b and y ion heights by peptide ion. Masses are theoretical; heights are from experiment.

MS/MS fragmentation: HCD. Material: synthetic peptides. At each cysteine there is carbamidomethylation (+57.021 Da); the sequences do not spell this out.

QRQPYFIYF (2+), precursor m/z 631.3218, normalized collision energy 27
166.086 : 13 (y1)
285.167 : 1 (b2)
329.150 : 55 (y2)
337.174 : 5 (b5++)
410.709 : 17 (b6++)
413.226 : 3 (b3)
442.234 : 2 (y3)
467.251 : 16 (b7++)
548.782 : 5 (b8++)
567.293 : 5 (y8++)
673.342 : 12 (b5)
820.410 : 41 (b6)
933.494 : 100 (b7)
1096.557 : 13 (b8)

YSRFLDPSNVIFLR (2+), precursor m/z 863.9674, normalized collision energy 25
175.119 : 4 (y1)
407.204 : 2 (b3)
435.271 : 1 (y3)
590.293 : 2 (b10++)
738.920 : 1 (y12++)
776.912 : 1 (b13++)
782.383 : 100 (b6)
945.552 : 93 (y8)
1060.579 : 2 (y9)
1080.511 : 1 (b9)
1173.663 : 1 (y10)
1179.579 : 1 (b10)
1292.663 : 1 (b11)
1320.731 : 3 (y11)
1439.732 : 1 (b12)
1552.816 : 3 (b13)

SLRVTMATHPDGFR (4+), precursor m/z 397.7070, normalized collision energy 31
175.119 : 13 (y1)
179.116 : 3 (b3++)
201.123 : 7 (b2)
279.174 : 3 (b5++)
296.148 : 16 (y5++)
322.187 : 4 (y2)
357.224 : 30 (b3)
364.677 : 22 (y6++)
379.209 : 37 (y3)
380.213 : 9 (b7++)
415.201 : 5 (y7++)
450.720 : 15 (y8++)
456.293 : 10 (b4)
463.235 : 9 (y12+++)
494.236 : 16 (y4)
500.930 : 6 (y13+++)
516.240 : 9 (y9++)
557.341 : 19 (b5)
566.764 : 2 (y10++)
591.289 : 100 (y5)
688.381 : 2 (b6)
728.347 : 8 (y6)
829.395 : 4 (y7)
860.466 : 1 (b8)
900.432 : 3 (y8)

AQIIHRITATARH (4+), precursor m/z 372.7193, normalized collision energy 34
156.077 : 22 (y1)
192.111 : 1 (y3++)
200.103 : 21 (b2)
242.635 : 4 (y4++)
278.154 : 1 (y5++)
309.182 : 16 (y8+++)
312.178 : 3 (y2)
313.187 : 2 (b3)
354.869 : 19 (y9+++)
383.215 : 11 (y3)
392.563 : 3 (y10+++)
392.900 : 2 (b11+++)
416.761 : 1 (b7++)
463.270 : 100 (y8++)
467.285 : 5 (b8++)
484.263 : 15 (y4)
502.804 : 1 (b9++)
531.799 : 67 (y9++)
555.300 : 11 (y5)
588.341 : 30 (y10++)
588.846 : 16 (b11++)
644.883 : 1 (y11++)
656.347 : 9 (y6)
769.432 : 8 (y7)

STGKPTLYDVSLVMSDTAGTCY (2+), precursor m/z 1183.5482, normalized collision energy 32
182.081 : 2 (y1)
189.087 : 3 (b2)
342.112 : 100 (y2)
374.203 : 8 (b4)
443.159 : 15 (y3)
471.256 : 2 (b5)
500.181 : 13 (y4)
571.218 : 14 (y5)
572.304 : 5 (b6)
575.293 : 4 (b11++)
631.835 : 5 (b12++)
672.266 : 9 (y6)
681.369 : 6 (b13++)
685.388 : 17 (b7)
746.889 : 1 (b14++)
790.405 : 3 (b15++)
847.919 : 2 (b16++)
848.451 : 17 (b8)
874.325 : 4 (y8)
898.443 : 3 (b17++)
962.472 : 1 (b19++)
963.478 : 19 (b9)
1005.365 : 7 (y9)
1012.996 : 1 (b20++)
1062.547 : 22 (b10)
1104.434 : 2 (y10)
1149.579 : 13 (b11)
1262.663 : 19 (b12)
1361.731 : 29 (b13)
1492.772 : 10 (b14)
1579.804 : 3 (b15)
1694.831 : 5 (b16)
1795.878 : 2 (b17)
1866.915 : 4 (b18)
1923.937 : 2 (b19)

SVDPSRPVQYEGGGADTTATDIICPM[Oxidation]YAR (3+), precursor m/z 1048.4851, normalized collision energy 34
175.119 : 32 (y1)
187.108 : 31 (b2)
246.156 : 18 (y2)
302.135 : 18 (b3)
327.157 : 14 (y5++)
642.321 : 36 (b6)
653.308 : 100 (y5)
658.318 : 20 (b12++)
715.339 : 15 (b14++)
750.857 : 9 (b15++)
808.371 : 10 (b16++)
813.338 : 86 (y6)
838.442 : 16 (b8)
909.419 : 12 (b18++)
926.422 : 69 (y7)
966.500 : 45 (b9)
1039.506 : 48 (y8)
1129.564 : 26 (b10)
1154.533 : 38 (y9)
1255.581 : 47 (y10)
1258.606 : 36 (b11)
1315.628 : 35 (b12)
1326.618 : 25 (y11)
1372.649 : 18 (b13)
1427.666 : 21 (y12)
1500.708 : 13 (b15)
1615.735 : 25 (b16)

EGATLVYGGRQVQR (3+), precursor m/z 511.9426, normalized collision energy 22
187.071 : 2 (b2)
258.108 : 1 (b3)
343.706 : 1 (y5++)
359.156 : 1 (b4)
372.217 : 1 (y6++)
400.728 : 15 (y7++)
482.260 : 68 (y8++)
531.794 : 100 (y9++)
571.309 : 1 (b6)
588.336 : 47 (y10++)
638.860 : 18 (y11++)
674.378 : 6 (y12++)
702.889 : 4 (y13++)

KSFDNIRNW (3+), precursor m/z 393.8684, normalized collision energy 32
205.097 : 27 (y1)
216.134 : 10 (b2)
319.140 : 6 (y2)
363.203 : 17 (b3)
431.233 : 12 (b7++)
475.241 : 100 (y3)
478.230 : 27 (b4)
588.325 : 20 (y4)
592.273 : 7 (b5)
705.357 : 8 (b6)